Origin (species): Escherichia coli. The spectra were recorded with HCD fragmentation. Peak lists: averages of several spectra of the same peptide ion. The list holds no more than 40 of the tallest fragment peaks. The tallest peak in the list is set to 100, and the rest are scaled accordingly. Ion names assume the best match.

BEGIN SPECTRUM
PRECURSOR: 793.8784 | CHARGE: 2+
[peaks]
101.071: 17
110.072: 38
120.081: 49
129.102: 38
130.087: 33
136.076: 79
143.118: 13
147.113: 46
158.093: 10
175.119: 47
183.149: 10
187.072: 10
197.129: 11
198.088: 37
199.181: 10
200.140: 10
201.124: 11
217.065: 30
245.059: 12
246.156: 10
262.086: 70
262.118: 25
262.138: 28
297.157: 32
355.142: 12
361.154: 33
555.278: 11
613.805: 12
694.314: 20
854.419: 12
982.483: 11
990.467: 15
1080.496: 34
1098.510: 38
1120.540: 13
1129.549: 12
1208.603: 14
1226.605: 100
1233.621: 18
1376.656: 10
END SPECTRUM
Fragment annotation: {"y1": 147.113, "y2": 262.138, "y8": 854.419, "y9": 982.483, "y10": 1129.549, "y11": 1226.605, "y11^2+": 613.805, "b2": 262.086, "b3": 361.154, "y1-H2O": 129.102, "y1-NH3": 130.087, "y11-H2O": 1208.603, "b2-CH4SO": 198.088, "b2-NH3": 245.059, "b3-CH4SO": 297.157, "b9-CH4SO": 990.467, "b13-CH4SO": 1376.656, "int. VP": 197.129, "int. PFQLAD[Cation:Na]": 694.314, "immonium Q": 101.071, "immonium F": 120.081}
Assignment: M[Oxidation]NVPFQLADSALDK with a sodium ion in place of a proton (+21.982 Da) (unlocalised) (confidence 99%)
Protein match: Phosphoserine aminotransferase (serC, P23721)
Location: 298-311
Species: Escherichia coli